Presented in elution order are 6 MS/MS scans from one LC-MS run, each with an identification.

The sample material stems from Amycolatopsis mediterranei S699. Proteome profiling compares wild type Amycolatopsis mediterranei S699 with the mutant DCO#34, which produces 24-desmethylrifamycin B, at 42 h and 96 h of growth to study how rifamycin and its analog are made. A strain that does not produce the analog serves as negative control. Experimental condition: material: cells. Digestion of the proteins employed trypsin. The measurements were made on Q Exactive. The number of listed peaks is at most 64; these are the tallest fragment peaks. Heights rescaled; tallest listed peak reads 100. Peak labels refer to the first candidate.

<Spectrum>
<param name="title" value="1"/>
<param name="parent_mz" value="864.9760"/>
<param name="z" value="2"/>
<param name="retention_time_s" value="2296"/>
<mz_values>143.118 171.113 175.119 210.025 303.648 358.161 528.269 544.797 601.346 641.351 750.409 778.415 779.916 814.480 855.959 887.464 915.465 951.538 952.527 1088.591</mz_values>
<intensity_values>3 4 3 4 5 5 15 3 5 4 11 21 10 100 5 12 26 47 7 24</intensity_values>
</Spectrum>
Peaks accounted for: 814.480 y8 | 951.538 y9 | 915.465 b8 | 1088.591 y10 | 778.415 b7 | 528.269 b5 | 779.916 y14²⁺ | 358.161 internal LED | 855.959 precursor-H2O²⁺ | 601.346 y11²⁺ | 171.113 b2 | 641.351 b6 | 544.797 y10²⁺ | 175.119 y1 | 143.118 a2
Top candidate: AVLEDIHHPSGLALTR
Probability: 90%
Close rivals: -
Formula: C76H125N23O23 | Measured neutral mass: 1727.937 Da

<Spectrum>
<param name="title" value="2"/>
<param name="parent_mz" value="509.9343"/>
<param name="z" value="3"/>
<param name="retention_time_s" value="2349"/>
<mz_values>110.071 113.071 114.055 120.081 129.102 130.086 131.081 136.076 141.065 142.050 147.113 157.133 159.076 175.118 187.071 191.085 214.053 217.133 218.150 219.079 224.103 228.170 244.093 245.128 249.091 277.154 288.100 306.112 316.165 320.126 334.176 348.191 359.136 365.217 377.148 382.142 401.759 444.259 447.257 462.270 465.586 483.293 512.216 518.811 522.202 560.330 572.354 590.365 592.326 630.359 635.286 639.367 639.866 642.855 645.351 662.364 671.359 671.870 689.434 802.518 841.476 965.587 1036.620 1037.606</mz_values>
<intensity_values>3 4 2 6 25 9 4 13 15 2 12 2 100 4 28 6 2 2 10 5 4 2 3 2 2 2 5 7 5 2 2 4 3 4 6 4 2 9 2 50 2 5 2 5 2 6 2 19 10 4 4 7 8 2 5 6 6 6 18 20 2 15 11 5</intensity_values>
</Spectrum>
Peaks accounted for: 159.076 a2 | 462.270 y4 | 187.071 b2 | 129.102 y1-H2O | 802.518 y7 | 590.365 y5 | 689.434 y6 | 965.587 y8 | 136.076 imm. Y | 147.113 y1 | 1036.620 y9 | 218.150 y2 | 592.326 y10²⁺ | 130.086 y1-NH3 | 444.259 y4-H2O | 639.866 y12-CH4SO²⁺ M+1 | 306.112 internal GTM[Oxidation] | 639.367 y12-CH4SO²⁺ | 662.364 y12-H2O²⁺ | 671.359 y12²⁺ | 120.081 imm. F | 191.085 internal M[Oxidation]A-CO | 377.148 internal AGTM[Oxidation] | 560.330 y10-CH4SO²⁺ | 288.100 internal GTM[Oxidation]-H2O | 518.811 y9²⁺ | 316.165 internal PFA | 483.293 y8²⁺ | 219.079 internal M[Oxidation]A | 365.217 y3 | 348.191 y3-NH3 | 382.142 internal M[Oxidation]AY | 244.093 b3 | 249.091 internal TM[Oxidation] | 277.154 internal YL | 642.855 y11²⁺ | 245.128 internal PF | 320.126 internal TM[Oxidation]A | 401.759 y7²⁺ | 228.170 internal VK | 217.133 internal PF-CO | 447.257 internal AYLV
Top candidate: DAGTM[Oxidation]AYLVKPFAK
Probability: 99%
Close rivals: -
Formula: C70H110N16O20S | Measured neutral mass: 1526.781 Da

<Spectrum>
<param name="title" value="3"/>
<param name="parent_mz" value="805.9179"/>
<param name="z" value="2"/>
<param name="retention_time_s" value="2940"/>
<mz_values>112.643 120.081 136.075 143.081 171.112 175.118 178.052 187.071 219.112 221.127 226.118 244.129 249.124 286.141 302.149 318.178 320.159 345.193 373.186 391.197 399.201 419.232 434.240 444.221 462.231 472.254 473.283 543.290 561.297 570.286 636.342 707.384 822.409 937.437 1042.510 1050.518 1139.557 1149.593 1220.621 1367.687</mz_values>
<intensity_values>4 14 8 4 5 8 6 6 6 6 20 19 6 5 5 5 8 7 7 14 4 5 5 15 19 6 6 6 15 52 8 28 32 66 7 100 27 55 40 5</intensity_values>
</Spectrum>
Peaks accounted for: 1050.518 y10 | 937.437 y9 | 1149.593 y11 | 1220.621 y12 | 822.409 y8 | 707.384 y7 | 226.118 b3-H2O | 462.231 b5 | 244.129 b3 | 561.297 b6 | 444.221 b5-H2O | 120.081 imm. F | 391.197 b4 | 136.075 imm. Y | 175.118 y1 | 320.159 internal ATF | 636.342 y6 | 373.186 b4-H2O | 187.071 internal DA | 249.124 internal TF | 543.290 b6-H2O | 219.112 internal FA | 221.127 internal TF-CO | 473.283 y5 | 302.149 internal ATF-H2O | 434.240 a5 | 1367.687 y13 | 171.112 internal AV | 318.178 internal FAV | 143.081 b2
Top candidate: AATFAVLDDAYAAGVR
Probability: 90%
Close rivals: -
Formula: C72H111N19O23 | Measured neutral mass: 1609.821 Da

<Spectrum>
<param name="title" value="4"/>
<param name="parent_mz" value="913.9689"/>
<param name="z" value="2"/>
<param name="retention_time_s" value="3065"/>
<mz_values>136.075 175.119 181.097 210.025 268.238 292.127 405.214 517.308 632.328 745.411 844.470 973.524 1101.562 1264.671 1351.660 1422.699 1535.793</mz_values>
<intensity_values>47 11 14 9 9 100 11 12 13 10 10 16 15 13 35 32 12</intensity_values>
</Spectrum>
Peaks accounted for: 292.127 b2 | 136.075 imm. Y | 1351.660 y11 | 1422.699 y12 | 973.524 y8 | 1101.562 y9 | 632.328 y5 | 1264.671 y10 | 1535.793 y13 | 517.308 y4 | 175.119 y1 | 405.214 b3 | 844.470 y7 | 745.411 y6
Top candidate: YQIASYQEVLDLTQR
Probability: 99%
Close rivals: -
Formula: C81H127N21O27 | Measured neutral mass: 1825.923 Da

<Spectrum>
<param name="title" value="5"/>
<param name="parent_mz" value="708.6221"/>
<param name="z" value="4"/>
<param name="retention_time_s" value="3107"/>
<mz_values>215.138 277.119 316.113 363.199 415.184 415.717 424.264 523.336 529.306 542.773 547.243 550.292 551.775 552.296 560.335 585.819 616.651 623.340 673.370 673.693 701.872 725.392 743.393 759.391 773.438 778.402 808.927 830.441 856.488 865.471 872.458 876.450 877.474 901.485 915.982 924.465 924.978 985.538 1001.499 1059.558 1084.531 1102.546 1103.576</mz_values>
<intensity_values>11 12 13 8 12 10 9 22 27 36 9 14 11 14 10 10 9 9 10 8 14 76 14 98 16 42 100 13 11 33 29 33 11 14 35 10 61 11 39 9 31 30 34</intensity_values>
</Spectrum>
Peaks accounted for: 808.927 y17²⁺ | 759.391 y16²⁺ | 725.392 b7 | 1001.499 b9 | 542.773 b10-H2O²⁺ | 915.982 y19²⁺ | 865.471 y18²⁺ | 1084.531 b10-H2O | 1102.546 b10 | 872.458 b8 | 523.336 b5 | 773.438 y9 | 552.296 y12²⁺ | 701.872 y15²⁺ | 316.113 internal DAE | 277.119 internal FE | 551.775 b10²⁺ | 215.138 internal TL | 560.335 y6 | 424.264 b4 | 363.199 b7²⁺
Top candidate: RPAVVSDFETLVDAEVSDKGGVSGAVVK
Probability: 90%
Close rivals: -
Formula: C123H203N33O43 | Measured neutral mass: 2830.459 Da

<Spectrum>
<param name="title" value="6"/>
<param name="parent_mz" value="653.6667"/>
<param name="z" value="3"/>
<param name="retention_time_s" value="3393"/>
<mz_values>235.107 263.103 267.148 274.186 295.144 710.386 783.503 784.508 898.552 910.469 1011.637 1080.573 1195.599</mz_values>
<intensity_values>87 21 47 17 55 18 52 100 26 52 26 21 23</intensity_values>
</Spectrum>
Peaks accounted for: 235.107 a2 | 910.469 y8 | 1195.599 y11 | 1080.573 y10 | 263.103 b2 | 710.386 y6 | 274.186 y2
Top candidate: DFTSSLLDGLAEHVAEVR
Probability: 90%
Close rivals: -
Formula: C85H135N23O30 | Measured neutral mass: 1957.978 Da